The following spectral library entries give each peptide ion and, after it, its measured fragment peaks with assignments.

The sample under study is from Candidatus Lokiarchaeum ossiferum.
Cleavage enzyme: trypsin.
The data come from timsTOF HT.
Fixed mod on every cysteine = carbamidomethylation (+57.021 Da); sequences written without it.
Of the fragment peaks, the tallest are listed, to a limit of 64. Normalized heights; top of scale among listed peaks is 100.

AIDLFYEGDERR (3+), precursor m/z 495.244
1177.576 (5),
924.414 (6) (y7),
906.424 (4) (y7-H2O),
820.914 (4),
780.417 (4),
778.414 (7),
778.404 (5),
744.322 (4) (y6-NH3),
733.002 (4),
708.859 (4),
707.342 (9),
706.390 (6),
705.402 (14),
705.386 (4),
705.328 (4),
693.837 (4),
691.859 (6),
674.416 (5),
665.332 (14),
665.320 (6),
651.296 (5),
650.804 (100) (y10^2 iso1),
650.302 (76) (y10^2),
649.841 (4),
643.332 (6),
642.348 (4),
641.779 (4) (y10-NH3^2),
641.330 (7),
637.328 (5),
633.334 (5),
629.793 (4),
608.332 (4),
606.330 (16),
606.317 (4),
599.844 (4),
592.790 (26) (y9^2),
592.779 (5),
583.783 (4) (y9-H2O^2),
569.307 (4),
567.295 (6),
559.278 (6),
547.755 (4),
537.746 (6),
536.250 (16) (y8^2),
535.290 (4),
529.312 (4),
511.236 (4),
506.291 (4),
502.264 (6),
480.258 (4),
462.713 (11) (y7^2),
460.255 (9) (y3),
428.903 (7),
409.522 (7),
405.242 (6),
372.232 (4),
372.221 (19),
372.211 (4),
331.224 (4) (y2),
317.151 (4),
300.151 (5) (b3),
283.141 (4),
265.115 (4),
226.117 (4)
Probability correct: 0.99

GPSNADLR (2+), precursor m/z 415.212
727.382 (4),
715.365 (3),
715.343 (5),
715.327 (5),
686.323 (4),
686.307 (8),
685.330 (5),
675.359 (7),
675.339 (100) (y6),
670.322 (4),
670.289 (4),
657.326 (8) (y6-H2O),
655.331 (3),
649.319 (5),
645.354 (4),
589.320 (5),
589.290 (3),
588.306 (48) (y5),
587.319 (6),
575.297 (3),
572.808 (4),
571.279 (21) (y5-NH3),
564.293 (4),
525.197 (4) (b6-NH3),
524.214 (3) (b6-H2O),
516.282 (3),
515.793 (4),
501.381 (3),
488.245 (26),
485.196 (4) (internal-PSNAD),
478.562 (6),
474.264 (26) (y4),
447.667 (4),
423.262 (3),
408.226 (3),
407.213 (4),
406.695 (5) (precursor-NH3^2),
403.907 (3),
403.240 (3),
403.226 (9) (y3),
399.192 (4),
397.690 (6),
397.182 (3),
392.703 (4),
391.193 (4),
391.180 (6),
386.698 (5) (y7^2),
346.143 (3),
341.135 (5),
337.150 (3),
335.159 (3),
331.539 (4),
331.202 (5),
319.126 (3),
314.137 (4),
297.699 (4),
289.200 (3),
288.203 (27) (y2),
288.183 (4),
277.627 (4),
271.172 (6) (y2-NH3),
245.080 (4),
242.103 (3),
227.066 (3)
Probability correct: 0.99

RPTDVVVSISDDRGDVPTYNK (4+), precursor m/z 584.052
1143.516 (9),
945.432 (26),
880.379 (8),
878.345 (7),
855.467 (7),
836.466 (12) (b8-H2O),
834.395 (11),
833.909 (30) (y15^2 iso1),
833.420 (8),
833.405 (26) (y15^2),
807.402 (6),
783.874 (68) (y14^2),
781.317 (38),
781.296 (8),
776.367 (8),
775.820 (7),
775.378 (6),
768.444 (15),
761.922 (7),
746.323 (11),
740.844 (14),
740.354 (12) (y13^2),
728.938 (6),
727.417 (36),
726.915 (30),
722.383 (6),
684.326 (27),
684.299 (6),
683.814 (29) (y12^2),
678.389 (7),
669.368 (17),
668.374 (100) (b6),
668.353 (10),
646.253 (7),
646.237 (8),
640.376 (11) (a6),
640.302 (8) (y11^2),
633.270 (7),
630.358 (10),
629.372 (7),
628.851 (30),
623.330 (6),
622.316 (12) (y5),
622.302 (6),
610.269 (10),
609.278 (6),
603.755 (6),
587.321 (10),
574.801 (6),
570.315 (8),
569.319 (9),
569.304 (71) (b5),
541.310 (8) (a5),
538.276 (7) (b15^3),
498.279 (6),
497.614 (7),
485.284 (22),
484.946 (16),
484.672 (6),
478.938 (8),
470.235 (35) (b4),
379.715 (7),
275.206 (6),
261.155 (11) (y2)
Probability correct: 0.99

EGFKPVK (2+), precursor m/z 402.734
675.420 (33) (y6),
675.384 (4),
658.360 (10) (b6),
658.337 (5),
657.382 (4),
656.331 (12),
642.393 (4),
641.330 (7) (b6-NH3),
640.347 (56) (b6-H2O),
640.328 (4),
628.296 (7),
620.394 (5),
620.284 (4),
618.403 (7),
618.393 (10) (y5),
613.335 (5),
612.354 (23),
612.342 (5),
601.409 (4),
600.379 (5),
594.367 (5),
559.287 (5) (b5),
545.287 (4),
542.785 (8),
542.270 (11) (b5-NH3),
541.277 (38) (b5-H2O),
538.819 (5),
530.239 (4),
529.315 (13),
513.289 (11),
513.279 (10),
501.322 (4),
481.270 (4),
476.235 (4),
471.325 (23) (y4),
471.276 (5),
454.295 (4) (y4-NH3),
453.320 (6),
445.234 (5),
444.223 (19) (b4-H2O),
440.229 (7),
430.244 (5) (internal-GFKP),
428.232 (8),
427.194 (4),
426.214 (5),
397.217 (4),
394.723 (5),
394.676 (5),
393.731 (55) (precursor-H2O^2),
393.719 (5),
349.204 (7),
343.232 (100) (y3),
338.211 (27) (y6^2),
334.141 (6) (b3),
326.240 (5),
325.221 (31) (y3-H2O),
308.189 (6),
307.199 (4),
278.176 (5),
276.168 (8) (internal-FK),
254.151 (4),
246.178 (5) (y2),
231.110 (8),
213.138 (4)
Probability correct: 0.99

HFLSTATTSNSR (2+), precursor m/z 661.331
1186.600 (9),
1184.586 (29) (y11),
1107.524 (11),
1038.512 (5),
1038.497 (7),
1037.562 (7),
1037.522 (100) (y10),
1019.493 (5) (y10-H2O),
1008.453 (6),
993.468 (7),
947.519 (10),
926.448 (19),
924.433 (28) (y9),
907.419 (8) (y9-NH3),
862.437 (5),
847.440 (5),
847.411 (7),
845.376 (6),
837.415 (10),
837.401 (9) (y8),
837.388 (8),
833.374 (9),
813.412 (6),
760.388 (6),
738.065 (6),
737.366 (8),
736.344 (6) (y7),
687.348 (10),
665.329 (9) (y6),
665.313 (8),
658.342 (6),
658.320 (6),
653.368 (8),
653.321 (10),
652.835 (8) (precursor-H2O^2 iso1),
652.331 (5) (precursor-H2O^2),
646.288 (12),
644.854 (17),
643.315 (8),
639.317 (9) (b6-H2O),
618.835 (11),
593.808 (7),
574.770 (13),
568.288 (5) (b5-H2O),
554.772 (14),
553.780 (12),
547.253 (8) (y5-NH3),
547.207 (9),
539.201 (6),
523.814 (13),
519.183 (12),
510.737 (10),
485.250 (18) (b4),
467.241 (8) (b4-H2O),
467.232 (9),
419.229 (10),
399.206 (12),
398.214 (26) (b3),
380.206 (35) (b3-H2O),
313.150 (9),
285.132 (93) (b2),
258.142 (6),
257.135 (31) (a2),
233.162 (10)
Probability correct: 0.99